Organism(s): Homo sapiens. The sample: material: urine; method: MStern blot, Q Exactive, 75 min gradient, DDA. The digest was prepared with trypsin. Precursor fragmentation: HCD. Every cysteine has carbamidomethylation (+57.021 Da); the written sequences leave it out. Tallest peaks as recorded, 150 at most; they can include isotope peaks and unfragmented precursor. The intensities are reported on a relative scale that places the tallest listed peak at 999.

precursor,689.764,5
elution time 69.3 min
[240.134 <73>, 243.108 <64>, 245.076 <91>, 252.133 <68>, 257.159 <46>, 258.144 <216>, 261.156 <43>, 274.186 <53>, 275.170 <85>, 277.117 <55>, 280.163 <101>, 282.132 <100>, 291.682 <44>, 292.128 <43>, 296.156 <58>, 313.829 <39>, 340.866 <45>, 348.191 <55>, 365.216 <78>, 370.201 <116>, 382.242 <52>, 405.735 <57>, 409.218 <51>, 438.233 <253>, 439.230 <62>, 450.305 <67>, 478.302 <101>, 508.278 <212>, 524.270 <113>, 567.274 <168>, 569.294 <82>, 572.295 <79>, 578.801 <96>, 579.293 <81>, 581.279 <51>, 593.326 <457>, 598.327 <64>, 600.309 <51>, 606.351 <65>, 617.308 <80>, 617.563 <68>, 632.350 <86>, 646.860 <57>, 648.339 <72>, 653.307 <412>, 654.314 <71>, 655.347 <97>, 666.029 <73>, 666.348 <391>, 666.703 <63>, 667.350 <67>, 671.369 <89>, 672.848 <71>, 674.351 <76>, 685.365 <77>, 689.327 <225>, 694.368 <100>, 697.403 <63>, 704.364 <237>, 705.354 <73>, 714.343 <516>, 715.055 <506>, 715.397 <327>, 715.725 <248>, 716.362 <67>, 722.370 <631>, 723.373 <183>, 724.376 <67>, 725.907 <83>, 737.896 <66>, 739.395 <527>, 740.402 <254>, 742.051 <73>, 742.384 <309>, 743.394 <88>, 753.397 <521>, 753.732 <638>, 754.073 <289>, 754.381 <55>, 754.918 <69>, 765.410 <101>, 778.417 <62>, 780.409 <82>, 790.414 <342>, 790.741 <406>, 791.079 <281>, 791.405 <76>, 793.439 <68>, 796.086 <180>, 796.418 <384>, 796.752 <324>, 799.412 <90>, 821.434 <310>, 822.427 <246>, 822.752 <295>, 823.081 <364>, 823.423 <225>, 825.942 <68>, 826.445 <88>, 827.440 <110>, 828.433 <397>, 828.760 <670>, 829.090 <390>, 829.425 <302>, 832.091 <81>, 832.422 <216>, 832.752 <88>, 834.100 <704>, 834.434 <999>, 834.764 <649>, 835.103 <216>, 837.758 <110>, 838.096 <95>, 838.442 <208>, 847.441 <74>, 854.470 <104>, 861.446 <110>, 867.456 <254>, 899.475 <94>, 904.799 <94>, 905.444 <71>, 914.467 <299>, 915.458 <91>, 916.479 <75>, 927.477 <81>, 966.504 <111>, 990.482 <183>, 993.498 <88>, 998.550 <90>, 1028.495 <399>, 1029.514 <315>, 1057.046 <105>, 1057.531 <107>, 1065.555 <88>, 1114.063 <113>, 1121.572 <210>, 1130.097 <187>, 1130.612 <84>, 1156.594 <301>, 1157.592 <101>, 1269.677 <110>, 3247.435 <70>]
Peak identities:
m/z 275.170: y2
m/z 438.233: y3
m/z 567.274: y4
m/z 714.343: y5
m/z 914.467: y7
m/z 1028.495: y8
m/z 1156.594: y9
m/z 578.801: y9^2
m/z 1269.677: y10
m/z 632.350: y15^3
m/z 998.550: y16^2
m/z 666.029: y16^3
m/z 715.055: y17^3
m/z 753.397: y18^3
m/z 796.086: y19^3
m/z 834.100: y20^3
m/z 1057.531: b26^3
m/z 257.159: y2-H2O
m/z 258.144: y2-NH3
m/z 348.191: internal SLF
m/z 753.732: y18^3+i
m/z 754.073: y18^3+2i
m/z 796.418: y19^3+i
m/z 796.752: y19^3+2i
m/z 834.434: y20^3+i
m/z 834.764: y20^3+2i
m/z 835.103: y20^3+3i
m/z 1157.592: y9+i
Hits:
#1 (+43.01)-M(+15.99)KGLIDEVNQDFTNRINKLKNSLFEYQK (fairly high)
Molecular formula: C151H242N42O48S
Matched intensity: 34%
Bonds covered: 14 of 27
Observed mass: 3443.784 Da